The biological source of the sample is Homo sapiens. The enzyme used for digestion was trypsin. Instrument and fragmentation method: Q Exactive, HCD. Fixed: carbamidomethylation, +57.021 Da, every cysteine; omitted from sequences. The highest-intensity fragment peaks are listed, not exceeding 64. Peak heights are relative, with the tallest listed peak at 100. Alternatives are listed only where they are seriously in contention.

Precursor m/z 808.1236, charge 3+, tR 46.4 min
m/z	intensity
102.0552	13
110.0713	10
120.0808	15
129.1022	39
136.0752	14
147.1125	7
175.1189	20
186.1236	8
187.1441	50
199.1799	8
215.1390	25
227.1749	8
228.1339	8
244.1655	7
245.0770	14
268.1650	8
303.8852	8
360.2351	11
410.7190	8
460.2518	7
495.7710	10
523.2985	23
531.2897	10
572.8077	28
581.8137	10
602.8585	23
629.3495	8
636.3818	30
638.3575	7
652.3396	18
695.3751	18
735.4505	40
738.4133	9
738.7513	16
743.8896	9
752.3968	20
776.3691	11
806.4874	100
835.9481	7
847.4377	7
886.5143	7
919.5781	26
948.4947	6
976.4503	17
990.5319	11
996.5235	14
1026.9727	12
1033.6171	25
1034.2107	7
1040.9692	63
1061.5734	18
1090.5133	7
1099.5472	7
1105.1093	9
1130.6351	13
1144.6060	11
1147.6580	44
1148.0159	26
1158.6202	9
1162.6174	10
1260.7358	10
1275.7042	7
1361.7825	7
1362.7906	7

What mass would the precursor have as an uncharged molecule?
2421.349 Da, which is the difference m/z − 1.00728 multiplied by 3.

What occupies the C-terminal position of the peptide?
That is arginine (R).

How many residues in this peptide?
It contains 23 residues.

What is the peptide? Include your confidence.
TLGKDHPAVAATLNNLAVLYGKR
Estimated confidence: very strong, 99%

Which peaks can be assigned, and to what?
m/z 175.1189: y1 +R
m/z 360.2351: y3 +GK
m/z 523.2985: y4 +Y
m/z 636.3818: y5 +L
m/z 735.4505: y6 +V
m/z 806.4874: y7 +A
m/z 919.5781: y8 +L
m/z 1033.6171: y9 +N
m/z 1147.6580: y10 +N
m/z 1260.7358: y11 +L
m/z 1361.7825: y12 +T
m/z 215.1390: b2 +TL
m/z 652.3396: b6
m/z 410.7190: b8^2 +PA
m/z 460.2518: b9^2 +V
m/z 990.5319: b10 +A
m/z 495.7710: b10^2
m/z 1061.5734: b11 +A
m/z 531.2897: b11^2
m/z 1162.6174: b12 +T
m/z 581.8137: b12^2
m/z 1275.7042: b13 +L
m/z 638.3575: b13^2
m/z 695.3751: b14^2 +N
m/z 752.3968: b15^2 +N
m/z 1130.6351: y10-NH3
m/z 1144.6060: b12-H2O
m/z 572.8077: b12-H2O^2
m/z 629.3495: b13-H2O^2
m/z 743.8896: b15-NH3^2
m/z 835.9481: b17-NH3^2
m/z 187.1441: a2
m/z 244.1655: a3
m/z 186.1236: internal-GK
m/z 228.1339: internal-LN
m/z 268.1650: internal-PAV
m/z 110.0713: immonium H
m/z 136.0752: immonium Y
m/z 1362.7906: y12 13C

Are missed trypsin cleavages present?
2 left uncut: after K4 and K22.